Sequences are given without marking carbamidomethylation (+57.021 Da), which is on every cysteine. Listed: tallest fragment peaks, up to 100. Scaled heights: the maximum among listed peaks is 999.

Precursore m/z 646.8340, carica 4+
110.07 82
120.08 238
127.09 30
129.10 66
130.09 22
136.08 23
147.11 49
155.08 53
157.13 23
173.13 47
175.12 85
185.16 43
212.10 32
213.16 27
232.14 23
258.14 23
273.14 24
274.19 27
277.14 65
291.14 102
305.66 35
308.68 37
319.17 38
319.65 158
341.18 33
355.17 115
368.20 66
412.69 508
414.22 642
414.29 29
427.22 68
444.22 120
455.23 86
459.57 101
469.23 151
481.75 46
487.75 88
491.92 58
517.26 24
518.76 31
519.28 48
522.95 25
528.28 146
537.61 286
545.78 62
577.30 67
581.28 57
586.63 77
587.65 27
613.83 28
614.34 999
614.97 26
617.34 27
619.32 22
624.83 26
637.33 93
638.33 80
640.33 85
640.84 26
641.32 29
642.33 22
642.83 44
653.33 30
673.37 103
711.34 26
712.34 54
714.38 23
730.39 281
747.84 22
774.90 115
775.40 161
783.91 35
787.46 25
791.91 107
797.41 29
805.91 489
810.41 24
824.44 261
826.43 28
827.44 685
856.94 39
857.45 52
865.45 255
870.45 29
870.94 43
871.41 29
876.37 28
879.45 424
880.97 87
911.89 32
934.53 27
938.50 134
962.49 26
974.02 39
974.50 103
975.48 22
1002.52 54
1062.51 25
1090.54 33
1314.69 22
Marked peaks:
110.07  imm(H)
120.08  imm(F)
127.09  int PG-CO
155.08  int PG
175.12  y1
185.16  int IV-CO
212.10  int PGG
213.16  int IV
258.14  int SLG
291.14  b5^2
308.68  y6^2
319.17  y3
319.65  b6^2
355.17  b7^2
412.69  b8^2
414.22  y9^2
427.22  b12^3
444.22  b4
459.57  b13^3
469.23  b9^2
487.75  y10^2
491.92  b14^3
518.76  b10^2
519.28  y5
537.61  b15^3
581.28  b5
586.63  b16^3
587.65  y17^3
640.33  b12^2
642.33  precursor-H2O^4
653.33  y13^2
673.37  y7
714.38  y21^3
730.39  y8
774.90  y15^2
775.40  y15^2 isotope
797.41  b15-NH3^2
805.91  b15^2
810.41  y9-NH3
824.44  y16^2
827.44  y9
870.45  b16-H2O^2
870.94  b16-NH3^2
879.45  b16^2
880.97  y17^2
938.50  y18^2
974.02  y19^2
974.50  y10
1002.52  y20^2
Leading candidate: ARTDHGADIVSRPPHFPGGPSLGSR
Reliability: firm
Other candidates: none found
Chemical formula: C111H174N38O34
Share of listed intensity explained: 67%
Bond coverage: 18 of 24
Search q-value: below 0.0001
Protein match: Microtubule-associated protein (Map4, A0A0G2JG35)
Position in protein: 256-280

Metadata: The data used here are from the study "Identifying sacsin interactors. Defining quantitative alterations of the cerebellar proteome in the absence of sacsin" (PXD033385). The study covers Homo sapiens and Mus musculus. The protease used was trypsin. Fragmented by HCD.